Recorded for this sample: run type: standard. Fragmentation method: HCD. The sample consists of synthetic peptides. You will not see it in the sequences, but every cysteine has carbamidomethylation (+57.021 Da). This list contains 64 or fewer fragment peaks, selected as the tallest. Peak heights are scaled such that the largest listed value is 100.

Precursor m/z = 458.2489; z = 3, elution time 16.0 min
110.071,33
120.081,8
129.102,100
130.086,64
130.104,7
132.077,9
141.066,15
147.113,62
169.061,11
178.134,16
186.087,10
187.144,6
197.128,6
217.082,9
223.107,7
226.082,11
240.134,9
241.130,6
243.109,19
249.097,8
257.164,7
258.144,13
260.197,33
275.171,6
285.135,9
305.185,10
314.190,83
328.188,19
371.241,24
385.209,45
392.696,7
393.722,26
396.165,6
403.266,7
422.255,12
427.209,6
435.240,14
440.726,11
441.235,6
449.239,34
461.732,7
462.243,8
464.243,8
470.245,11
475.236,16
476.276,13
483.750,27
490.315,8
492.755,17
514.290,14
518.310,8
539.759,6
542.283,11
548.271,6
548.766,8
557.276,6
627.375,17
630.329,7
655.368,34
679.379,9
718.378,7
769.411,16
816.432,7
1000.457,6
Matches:
- LTRFHNQSELK (0.99)
Elemental formula: C60H97N19O18; Theoretical neutral mass: 1371.7259 Da; Precursor error: -0.7 ppm; Cleavages seen: 9 of 10; Observed mass: 1371.725 Da
Identified fragments:
147.113	y1+
260.197	y2+
476.276	y4+
718.378	y6+
630.329	y10++
371.241	b3+
518.310	b4+
655.368	b5+
328.188	b5++
769.411	b6+
385.209	b6++
449.239	b7++
492.755	b8++
557.276	b9++
129.102	y1-H2O+
130.086	y1-NH3+
197.128	b2-H2O+
440.726	b7-NH3++
483.750	b8-H2O++
548.271	b9-H2O++
548.766	b9-NH3++
187.144	a2+
490.315	a4+
627.375	a5+
217.082	int. SE
243.109	int. NQ
285.135	int. FH
441.235	int. RFH
542.283	int. TRFH
110.071	Imm-H
120.081	Imm-F